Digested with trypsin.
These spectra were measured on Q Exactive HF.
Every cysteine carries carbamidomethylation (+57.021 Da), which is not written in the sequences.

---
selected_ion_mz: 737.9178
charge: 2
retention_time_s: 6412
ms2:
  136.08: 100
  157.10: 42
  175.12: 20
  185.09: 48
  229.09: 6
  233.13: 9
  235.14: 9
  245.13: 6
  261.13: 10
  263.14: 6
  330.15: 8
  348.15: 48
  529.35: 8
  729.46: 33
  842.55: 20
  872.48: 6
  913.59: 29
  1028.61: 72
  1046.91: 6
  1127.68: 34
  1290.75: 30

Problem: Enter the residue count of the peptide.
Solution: Number of residues: 13.

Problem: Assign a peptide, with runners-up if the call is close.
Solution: SPYVDALSLLQLR [secure]

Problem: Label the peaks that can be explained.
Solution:
136.08	imm(Y)
157.10	a2
175.12	y1
185.09	b2
233.13	int PY-CO
235.14	int YV-CO
261.13	int PY
263.14	int YV
330.15	b3-H2O
348.15	b3
529.35	y4
729.46	y6
842.55	y7
913.59	y8
1028.61	y9
1127.68	y10
1290.75	y11

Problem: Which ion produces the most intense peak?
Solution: Peak at m/z 136.08, assigned imm(Y): the immonium ion of tyrosine.

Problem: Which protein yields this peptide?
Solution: Phosphoenolpyruvate carboxylase (ppc, A0A147F842, Microbacterium testaceum), residues 840 to 852 (not unique: other genes encoding it, 2).

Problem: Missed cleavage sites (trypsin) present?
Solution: No missed cleavages.

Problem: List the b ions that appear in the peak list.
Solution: b2 and b3.